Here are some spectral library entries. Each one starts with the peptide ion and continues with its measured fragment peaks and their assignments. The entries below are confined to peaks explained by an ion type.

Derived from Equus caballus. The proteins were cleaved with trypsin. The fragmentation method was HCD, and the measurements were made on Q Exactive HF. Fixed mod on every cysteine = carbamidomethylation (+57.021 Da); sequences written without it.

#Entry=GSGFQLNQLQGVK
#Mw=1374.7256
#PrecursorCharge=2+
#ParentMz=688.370
|mz|Rel. Int.|label|
|:---|:---|:---|
|147.113|47|y1|
|184.072|26|b3-H2O|
|303.203|42|y3|
|356.193|12|int(QLN)|
|414.236|14|y4-NH3|
|431.262|28|y4|
|544.348|27|y5|
|672.404|19|y6|
|769.422|11|y7-NH3|
|786.447|94|y7|
|899.532|100|y8|
|1010.566|35|y9-NH3|
|1027.591|51|y9|
$$$$
Chance of being right: 99%

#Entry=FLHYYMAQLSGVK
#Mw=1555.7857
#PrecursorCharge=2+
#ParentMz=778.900
|mz|Rel. Int.|label|
|:---|:---|:---|
|233.165|15|a2|
|303.204|13|y3|
|380.209|17|b3-H2O|
|390.236|28|y4|
|398.219|91|b3|
|648.823|84|y11²⁺|
|696.350|11|a5|
|702.412|25|y7|
|724.345|13|b5|
|833.457|33|y8|
|996.517|100|y9|
|1054.488|16|b8|
|1159.582|95|y10|
|1296.642|17|y11|
$$$$
Chance of being right: 99%

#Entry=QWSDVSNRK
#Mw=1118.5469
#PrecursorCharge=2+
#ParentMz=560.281
|mz|Rel. Int.|label|
|:---|:---|:---|
|129.102|6|y1-H2O|
|130.086|2|y1-NH3|
|147.113|7|y1|
|159.092|5|immonium W|
|203.067|3|int(SD)|
|287.150|24|a2|
|297.135|12|b2-H2O|
|298.118|20|b2-NH3|
|302.183|7|y5²⁺|
|315.145|6|b2|
|359.695|4|y6²⁺|
|384.167|3|b3-H2O|
|385.148|5|b3-NH3|
|403.213|14|y7²⁺|
|417.258|5|y3|
|478.221|4|b8-H2O²⁺|
|487.226|28|b8²⁺|
|496.253|7|y8²⁺|
|499.193|9|b4-H2O|
|500.178|10|b4-NH3|
|504.289|41|y4|
|551.276|100|precursor-H2O²⁺|
|586.333|4|y5-NH3|
|603.357|36|y5|
|700.375|2|y6-H2O|
|701.363|3|y6-NH3|
|718.385|21|y6|
|787.406|4|y7-H2O|
|788.389|6|y7-NH3|
|805.417|77|y7|
|991.492|9|y8|
$$$$
Chance of being right: 99%

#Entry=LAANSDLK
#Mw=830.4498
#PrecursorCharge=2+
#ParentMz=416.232
|mz|Rel. Int.|label|
|:---|:---|:---|
|88.039|4|immonium D|
|129.103|17|y1-H2O|
|130.086|11|y1-NH3|
|147.113|26|y1|
|157.134|68|a2|
|158.092|5|int(AN-CO)|
|185.128|37|b2|
|186.087|6|int(AN)|
|260.197|25|y2|
|388.148|11|int(ANSD)|
|462.259|9|y4|
|576.300|15|y5|
|647.336|100|y6|
|718.373|82|y7|
$$$$
Chance of being right: 99%

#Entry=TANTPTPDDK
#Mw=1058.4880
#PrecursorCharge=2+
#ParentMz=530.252
|mz|Rel. Int.|label|
|:---|:---|:---|
|129.102|24|y1-H2O|
|145.097|59|a2|
|147.113|36|y1|
|173.092|51|b2|
|262.138|27|y2|
|359.155|21|y3-H2O|
|435.207|28|y8-H2O²⁺|
|474.219|66|y4|
|575.263|16|y5|
|654.308|13|y6-H2O|
|672.321|100|y6|
|773.364|18|y7|
|869.391|17|y8-H2O|
|887.412|43|y8|
$$$$
Chance of being right: 99%